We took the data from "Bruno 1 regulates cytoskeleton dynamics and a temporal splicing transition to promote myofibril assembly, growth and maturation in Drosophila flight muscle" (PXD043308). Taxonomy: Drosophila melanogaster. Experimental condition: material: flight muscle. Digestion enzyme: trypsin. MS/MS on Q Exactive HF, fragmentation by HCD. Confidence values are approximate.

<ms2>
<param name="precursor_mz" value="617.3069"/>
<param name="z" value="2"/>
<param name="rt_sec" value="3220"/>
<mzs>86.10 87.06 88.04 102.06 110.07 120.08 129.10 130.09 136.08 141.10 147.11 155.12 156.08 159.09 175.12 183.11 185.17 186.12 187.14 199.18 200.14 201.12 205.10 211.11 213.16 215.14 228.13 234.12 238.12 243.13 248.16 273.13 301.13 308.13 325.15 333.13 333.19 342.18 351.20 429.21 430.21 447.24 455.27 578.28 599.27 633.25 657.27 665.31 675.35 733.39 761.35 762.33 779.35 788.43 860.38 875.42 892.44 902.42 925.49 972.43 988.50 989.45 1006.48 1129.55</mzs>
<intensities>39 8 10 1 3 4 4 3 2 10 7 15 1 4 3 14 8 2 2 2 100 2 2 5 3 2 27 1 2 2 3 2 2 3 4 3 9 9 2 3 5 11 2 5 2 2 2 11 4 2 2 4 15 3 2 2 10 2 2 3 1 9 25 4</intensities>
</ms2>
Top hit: NINLNSMNWK (high)
Modifications: none
Matched intensity: 71%
Backbone bonds with an ion: 8 of 9
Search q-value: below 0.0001
Protein: ATP synthase protein 8 (mt:ATPase8, P84345)
Taxon: Drosophila melanogaster
Residues the ladder does not order: N1-I2
Fragment matches:
86.10,immonium L/I
87.06,a1
129.10,y1-H2O
130.09,y1-NH3
147.11,y1
159.09,immonium W
200.14,a2
211.11,b2-NH3
228.13,b2
273.13,int NW-CO
301.13,int NW
325.15,b3-NH3
333.13,int NSM
333.19,y2
342.18,b3
430.21,y3-NH3
447.24,y3
455.27,b4
578.28,y4
665.31,y5
761.35,y6-H2O
762.33,y6-NH3
779.35,y6
892.44,y7
989.45,y8-NH3
1006.48,y8